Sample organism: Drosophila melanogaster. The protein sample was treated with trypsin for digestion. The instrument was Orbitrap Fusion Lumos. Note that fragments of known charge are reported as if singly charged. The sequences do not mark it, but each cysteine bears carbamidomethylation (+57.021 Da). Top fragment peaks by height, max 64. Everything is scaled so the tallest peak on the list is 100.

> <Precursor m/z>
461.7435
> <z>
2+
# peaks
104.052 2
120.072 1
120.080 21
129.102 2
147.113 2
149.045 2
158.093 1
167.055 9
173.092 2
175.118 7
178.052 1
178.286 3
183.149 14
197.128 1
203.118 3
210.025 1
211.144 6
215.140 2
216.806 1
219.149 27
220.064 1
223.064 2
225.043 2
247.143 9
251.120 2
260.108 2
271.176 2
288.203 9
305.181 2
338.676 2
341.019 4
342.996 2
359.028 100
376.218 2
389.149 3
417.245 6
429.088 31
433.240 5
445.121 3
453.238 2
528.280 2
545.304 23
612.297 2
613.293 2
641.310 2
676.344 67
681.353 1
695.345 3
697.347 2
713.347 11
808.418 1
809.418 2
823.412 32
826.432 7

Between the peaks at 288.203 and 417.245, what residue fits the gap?
For a gap of 129.042, the match is glutamate (E), with residue mass 129.043.

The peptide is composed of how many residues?
It contains 7 residues.

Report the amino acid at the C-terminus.
Arginine [R].

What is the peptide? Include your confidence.
VFMQELR
Match probability: 0.99
Other contenders: nothing close

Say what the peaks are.
676.34,y5
823.41,y6
219.15,a2
545.30,y4
120.08,F immonium
247.14,b2
288.20,y2
175.12,y1
417.25,y3
389.15,internal MQE
338.68,y5^2
260.11,internal MQ
528.28,y4-NH3
271.18,y2-NH3
104.05,M immonium
158.09,y1-NH3

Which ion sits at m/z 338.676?
The m/z 338.676 peak is y5^2, meaning the last 5 residues (MQELR), charge 2+.

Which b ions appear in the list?
b2.